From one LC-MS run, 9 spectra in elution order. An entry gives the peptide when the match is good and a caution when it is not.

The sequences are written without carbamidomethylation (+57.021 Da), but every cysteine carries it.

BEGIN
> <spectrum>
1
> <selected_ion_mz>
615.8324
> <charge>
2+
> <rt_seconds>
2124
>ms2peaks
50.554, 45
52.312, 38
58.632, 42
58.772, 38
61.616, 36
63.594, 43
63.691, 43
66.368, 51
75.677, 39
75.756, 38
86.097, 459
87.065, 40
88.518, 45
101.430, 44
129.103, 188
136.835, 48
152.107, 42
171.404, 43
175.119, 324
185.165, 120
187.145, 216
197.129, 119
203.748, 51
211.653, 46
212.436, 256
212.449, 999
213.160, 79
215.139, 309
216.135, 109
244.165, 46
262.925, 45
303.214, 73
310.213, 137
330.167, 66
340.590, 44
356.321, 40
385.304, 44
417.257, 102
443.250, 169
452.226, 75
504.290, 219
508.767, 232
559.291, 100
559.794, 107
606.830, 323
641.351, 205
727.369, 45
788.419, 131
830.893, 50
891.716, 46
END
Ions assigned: y1 +R 175.119, y2 +K 303.214, y3 +N 417.257, y4 +S 504.290, y5 +H 641.351, y6 +F 788.419, y7++ +D 452.226, y8++ +L 508.767, y9++ +T 559.291, b2 +LT 215.139, b4 +LD 443.250, b2-H2O 197.129, b3-H2O 310.213, a2 187.145, p-H2O++ 606.830, int(TLD) 330.167, immonium L/I 86.097, y9++ 13C 559.794
Top candidate: LTLDFHSNKR
Estimated probability: 99%
Close rivals: -
Protein's organism: Cryptococcus neoformans

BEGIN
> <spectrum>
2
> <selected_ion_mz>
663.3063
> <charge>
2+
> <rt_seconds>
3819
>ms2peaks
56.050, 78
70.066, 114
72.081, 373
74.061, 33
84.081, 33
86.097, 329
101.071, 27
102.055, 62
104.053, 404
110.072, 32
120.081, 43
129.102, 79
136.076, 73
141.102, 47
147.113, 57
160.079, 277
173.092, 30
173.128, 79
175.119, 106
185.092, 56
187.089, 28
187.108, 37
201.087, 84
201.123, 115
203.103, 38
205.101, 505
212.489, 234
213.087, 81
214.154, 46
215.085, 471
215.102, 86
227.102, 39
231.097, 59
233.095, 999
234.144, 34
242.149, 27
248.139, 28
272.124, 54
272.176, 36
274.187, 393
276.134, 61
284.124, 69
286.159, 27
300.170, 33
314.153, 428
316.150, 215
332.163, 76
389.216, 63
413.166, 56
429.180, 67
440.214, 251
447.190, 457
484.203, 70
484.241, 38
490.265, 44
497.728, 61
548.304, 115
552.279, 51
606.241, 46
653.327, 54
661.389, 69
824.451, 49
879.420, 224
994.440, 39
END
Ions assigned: y1 +R 175.119, y2 +V 274.187, y3 +D 389.216, y4 +Y 552.279, y5 +T 653.327, y7 +PE 879.420, y7++ 440.214, y8 +D 994.440, y8++ 497.728, b2 +MT 233.095, b3 +V 332.163, b4 +D 447.190, b2-H2O 215.085, b3-H2O 314.153, b4-H2O 429.180, a2 205.101, int(TV-CO) 173.128, int(DP-CO) 185.092, int(VD-CO) 187.108, int(TV) 201.123, int(ET-CO) 203.103, int(DP) 213.087, int(VD) 215.102, int(PE) 227.102, int(ET) 231.097, int(TVD) 316.150, int(PETYD) 606.241, immonium P 70.066, immonium V 72.081, immonium T 74.061, immonium E 102.055, immonium M 104.053, immonium Y 136.076
Top candidate: MTVDPETYDVR
Estimated probability: 99%
Close rivals: -
Protein's organism: Cryptococcus neoformans

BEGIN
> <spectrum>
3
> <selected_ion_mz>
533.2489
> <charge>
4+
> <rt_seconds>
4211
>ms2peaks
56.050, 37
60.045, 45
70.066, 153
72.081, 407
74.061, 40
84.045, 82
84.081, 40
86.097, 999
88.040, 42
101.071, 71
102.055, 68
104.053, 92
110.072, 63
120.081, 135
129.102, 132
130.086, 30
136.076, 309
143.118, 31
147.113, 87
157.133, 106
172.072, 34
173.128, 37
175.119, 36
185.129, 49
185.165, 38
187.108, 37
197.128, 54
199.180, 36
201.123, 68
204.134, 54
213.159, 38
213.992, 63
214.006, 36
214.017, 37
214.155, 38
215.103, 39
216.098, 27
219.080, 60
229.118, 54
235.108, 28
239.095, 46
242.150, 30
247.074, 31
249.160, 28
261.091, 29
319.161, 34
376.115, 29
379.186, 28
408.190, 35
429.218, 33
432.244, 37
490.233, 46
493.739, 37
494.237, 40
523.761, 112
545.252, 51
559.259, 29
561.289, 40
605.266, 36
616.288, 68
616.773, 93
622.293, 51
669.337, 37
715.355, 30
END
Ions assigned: y1 +K 147.113, y1++ 74.061, y3 +CT 408.190, y4 +H 545.252, y5 +A 616.288, y6 +V 715.355, y8++ +AA 429.218, y9++ +E 493.739, y10++ +M 559.259, y11++ +D 616.773, b4 494.237, b5 +Q 622.293, y1-H2O 129.102, y1-NH3 130.086, b5-NH3 605.266, a1 101.071, a2 216.098, int(LD-CO) 201.123, int(LQ-CO) 214.155, int(DM-CO) 219.080, int(LD) 229.118, int(LQ) 242.150, int(DM) 247.074, int(ME) 261.091, int(DME) 376.115, immonium V 72.081, immonium E-H2O 84.045, immonium K-NH3 84.081, immonium L/I 86.097, immonium D 88.040, immonium E 102.055, immonium M 104.053, immonium H 110.072, immonium Y 136.076
Top candidate: QDHLQYLDMEAAVAHCTK
Estimated probability: 99%
Close rivals: -
Protein's organism: Cryptococcus neoformans

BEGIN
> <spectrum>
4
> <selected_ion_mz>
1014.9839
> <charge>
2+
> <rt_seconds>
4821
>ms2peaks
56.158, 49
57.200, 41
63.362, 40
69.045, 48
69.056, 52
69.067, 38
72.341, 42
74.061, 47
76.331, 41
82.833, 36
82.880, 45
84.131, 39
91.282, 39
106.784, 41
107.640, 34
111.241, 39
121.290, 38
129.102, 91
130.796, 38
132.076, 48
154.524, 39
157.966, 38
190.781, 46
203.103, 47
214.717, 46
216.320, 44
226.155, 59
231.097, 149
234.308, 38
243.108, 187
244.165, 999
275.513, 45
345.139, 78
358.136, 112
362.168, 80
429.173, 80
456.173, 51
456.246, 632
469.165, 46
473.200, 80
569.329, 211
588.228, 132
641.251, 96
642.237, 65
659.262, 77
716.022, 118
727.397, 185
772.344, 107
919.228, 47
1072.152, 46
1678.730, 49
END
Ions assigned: y2 +PK 244.165, y4 +PD 456.246, y5 +L 569.329, y7 +GT 727.397, b2 +TE 231.097, b3 +N 345.139, b4 +Q 473.200, b5 +D 588.228, b6 +A 659.262, b7 +I 772.344, y1-H2O 129.102, y2-H2O 226.155, b4-NH3 456.173, b6-H2O 641.251, b6-NH3 642.237, a1 74.061, a2 203.103, int(NQ) 243.108, int(NQD) 358.136, int(NQDA) 429.173
Top candidate: TENQDAIDGCVVGTLPDPK
Estimated probability: 99%
Close rivals: -
Protein's organism: Cryptococcus neoformans

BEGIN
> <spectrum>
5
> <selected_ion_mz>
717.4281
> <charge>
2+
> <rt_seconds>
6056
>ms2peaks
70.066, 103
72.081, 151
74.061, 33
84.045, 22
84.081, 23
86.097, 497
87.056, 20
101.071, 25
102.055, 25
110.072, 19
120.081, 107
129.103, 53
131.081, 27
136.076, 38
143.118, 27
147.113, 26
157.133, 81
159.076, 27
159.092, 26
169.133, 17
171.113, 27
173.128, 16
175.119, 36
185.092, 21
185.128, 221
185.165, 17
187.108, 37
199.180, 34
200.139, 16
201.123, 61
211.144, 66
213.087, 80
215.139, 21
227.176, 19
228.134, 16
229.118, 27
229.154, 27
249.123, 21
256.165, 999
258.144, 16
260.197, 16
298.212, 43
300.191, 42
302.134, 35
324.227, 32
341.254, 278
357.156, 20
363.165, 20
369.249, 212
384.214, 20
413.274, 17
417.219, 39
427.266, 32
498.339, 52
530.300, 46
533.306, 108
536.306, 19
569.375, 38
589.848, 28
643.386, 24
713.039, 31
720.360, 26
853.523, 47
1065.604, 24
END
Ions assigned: y1 +R 175.119, y4 +GGQ 417.219, y5 +I 530.300, y6 +I 643.386, y8 +PI 853.523, y8++ 427.266, y10 +PD 1065.604, y10++ 533.306, y11++ +L 589.848, b2 +LA 185.128, b3 +A 256.165, b4 +L 369.249, a2 157.133, a4 341.254, int(IG-CO) 143.118, int(IG) 171.113, int(PD-CO) 185.092, int(II-CO) 199.180, int(LP) 211.144, int(PD) 213.087, int(II) 227.176, int(IGG) 228.134, int(PII) 324.227, int(PDPII) 536.306, immonium P 70.066, immonium Q-NH3 84.045, immonium L/I 86.097, immonium Q 101.071
Top candidate: LAALPDPIIIGGQR
Estimated probability: 99%
Close rivals: -
Protein's organism: Cryptococcus neoformans

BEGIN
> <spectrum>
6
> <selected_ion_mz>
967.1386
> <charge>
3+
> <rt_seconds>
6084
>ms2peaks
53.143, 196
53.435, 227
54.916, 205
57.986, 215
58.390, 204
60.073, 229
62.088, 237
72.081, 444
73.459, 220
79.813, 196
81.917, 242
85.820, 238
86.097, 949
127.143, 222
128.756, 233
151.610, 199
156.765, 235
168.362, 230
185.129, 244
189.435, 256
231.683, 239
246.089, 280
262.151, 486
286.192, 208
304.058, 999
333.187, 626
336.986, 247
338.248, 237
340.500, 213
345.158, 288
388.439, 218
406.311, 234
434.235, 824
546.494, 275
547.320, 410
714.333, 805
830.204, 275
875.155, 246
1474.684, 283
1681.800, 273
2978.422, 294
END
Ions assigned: y2 +SR 262.151, y3 +A 333.187, y4 +T 434.235, y5 +L 547.320, immonium V 72.081, immonium L/I 86.097
Top candidate: GNLAGHNGWVTAIATSSENPDM[Oxidation]ILTASR
Estimated probability: 60%
Close rivals: something unlisted (confidence 40%)

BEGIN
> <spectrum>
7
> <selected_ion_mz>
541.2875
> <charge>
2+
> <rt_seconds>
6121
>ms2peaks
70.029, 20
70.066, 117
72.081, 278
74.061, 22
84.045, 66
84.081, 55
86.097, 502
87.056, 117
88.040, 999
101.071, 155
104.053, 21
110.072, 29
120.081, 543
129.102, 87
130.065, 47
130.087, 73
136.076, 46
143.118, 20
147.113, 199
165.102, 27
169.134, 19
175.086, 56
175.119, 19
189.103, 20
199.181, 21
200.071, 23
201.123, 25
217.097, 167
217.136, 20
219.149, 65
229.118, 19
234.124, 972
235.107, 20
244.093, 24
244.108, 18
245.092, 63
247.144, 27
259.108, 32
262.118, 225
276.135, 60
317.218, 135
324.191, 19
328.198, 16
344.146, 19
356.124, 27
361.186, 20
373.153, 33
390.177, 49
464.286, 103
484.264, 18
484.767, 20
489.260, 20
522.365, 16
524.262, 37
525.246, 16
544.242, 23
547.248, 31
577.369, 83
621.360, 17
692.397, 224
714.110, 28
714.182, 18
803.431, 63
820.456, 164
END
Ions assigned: y1 +K 147.113, y3 +GI 317.218, y4 +F 464.286, y5 +L 577.369, y6 +D 692.397, y7 +Q 820.456, y8++ +F 484.264, b2 +NF 262.118, b3 +Q 390.177, y1-H2O 129.102, y1-NH3 130.087, y7-NH3 803.431, b2-H2O 244.108, b2-NH3 245.092, b3-NH3 373.153, a1 87.056, a2 234.124, int(DL-CO) 201.123, int(DL) 229.118, int(QD) 244.093, int(FQ) 276.135, immonium Q-NH3 84.045, immonium K-NH3 84.081, immonium L/I 86.097, immonium D 88.040, immonium Q 101.071, immonium F 120.081, y8++ 13C 484.767
Top candidate: NFQDLFGIK
Estimated probability: 99%
Close rivals: -
Protein's organism: Cryptococcus neoformans

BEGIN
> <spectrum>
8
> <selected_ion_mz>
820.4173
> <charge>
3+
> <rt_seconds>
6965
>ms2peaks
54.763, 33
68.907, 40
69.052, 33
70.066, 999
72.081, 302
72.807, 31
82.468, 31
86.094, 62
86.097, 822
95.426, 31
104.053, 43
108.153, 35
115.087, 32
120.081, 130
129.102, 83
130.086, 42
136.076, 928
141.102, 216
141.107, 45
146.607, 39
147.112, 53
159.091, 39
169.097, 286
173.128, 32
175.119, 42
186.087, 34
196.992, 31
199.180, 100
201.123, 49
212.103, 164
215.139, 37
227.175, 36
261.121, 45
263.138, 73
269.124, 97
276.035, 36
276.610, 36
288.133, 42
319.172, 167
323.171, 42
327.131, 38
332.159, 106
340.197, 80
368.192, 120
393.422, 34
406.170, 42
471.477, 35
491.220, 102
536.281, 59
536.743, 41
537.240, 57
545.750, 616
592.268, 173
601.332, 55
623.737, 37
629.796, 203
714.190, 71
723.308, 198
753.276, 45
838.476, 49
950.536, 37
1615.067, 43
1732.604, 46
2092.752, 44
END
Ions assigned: y1 +R 175.119, y3 +SG 319.172, y5 +GD 491.220, y6 +T 592.268, y7 +M 723.308, y11++ 545.750, y13++ +PA 629.796, b2 +II 227.175, b7 838.476, b10++ +SLY 601.332, y11-H2O++ 536.743, y11-NH3++ 537.240, a2 199.180, int(PA-CO) 141.102, int(PA) 169.097, int(SL-CO) 173.128, int(SL) 201.123, int(PN) 212.103, int(YP) 261.121, int(PNG) 269.124, int(YPA) 332.159, int(PNGV) 368.192, int(PAPNGV) 536.281, immonium P 70.066, immonium V 72.081, immonium L/I 86.097, immonium M 104.053, immonium F 120.081, immonium Y 136.076
Top candidate: IIFDHLVSLYPAPNGVMTGDSGR
Estimated probability: 90%
Close rivals: -
Protein's organism: Cryptococcus neoformans

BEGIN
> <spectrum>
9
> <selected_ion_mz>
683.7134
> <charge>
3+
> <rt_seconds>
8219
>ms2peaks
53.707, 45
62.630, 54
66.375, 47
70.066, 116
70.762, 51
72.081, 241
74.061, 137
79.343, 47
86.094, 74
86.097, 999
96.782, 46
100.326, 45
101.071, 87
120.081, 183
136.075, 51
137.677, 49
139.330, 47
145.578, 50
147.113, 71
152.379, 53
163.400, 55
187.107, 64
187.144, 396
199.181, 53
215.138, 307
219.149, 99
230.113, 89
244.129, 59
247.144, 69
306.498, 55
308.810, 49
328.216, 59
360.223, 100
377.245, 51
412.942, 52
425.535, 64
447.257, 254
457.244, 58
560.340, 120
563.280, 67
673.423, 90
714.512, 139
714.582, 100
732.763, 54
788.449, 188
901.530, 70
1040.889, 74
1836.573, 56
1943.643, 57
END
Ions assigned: y1 +K 147.113, y1++ 74.061, y4 +GGV 360.223, y5 +S 447.257, y6 +I 560.340, y7 +L 673.423, y8 +D 788.449, y9 +I 901.530, b2 +TL 215.138, b5 +NSF 563.280, a2 187.144, int(TQ) 230.113, immonium V 72.081, immonium L/I 86.097, immonium Q 101.071, immonium F 120.081
Top candidate: TLNSFLATTQAIDLISGGVK
Estimated probability: 90%
Close rivals: -
Protein's organism: Cryptococcus neoformans

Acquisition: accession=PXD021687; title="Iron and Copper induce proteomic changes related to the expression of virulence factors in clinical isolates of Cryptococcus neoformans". The sample under study is from Cryptococcus neoformans VNI. Recorded for this sample: strain: clinical isolate 2807 (VNI); material: cytoplasmic protein extract of yeast cells; medium: minimal medium. Proteins were cut into peptides with trypsin. Data were collected on Q Exactive HF.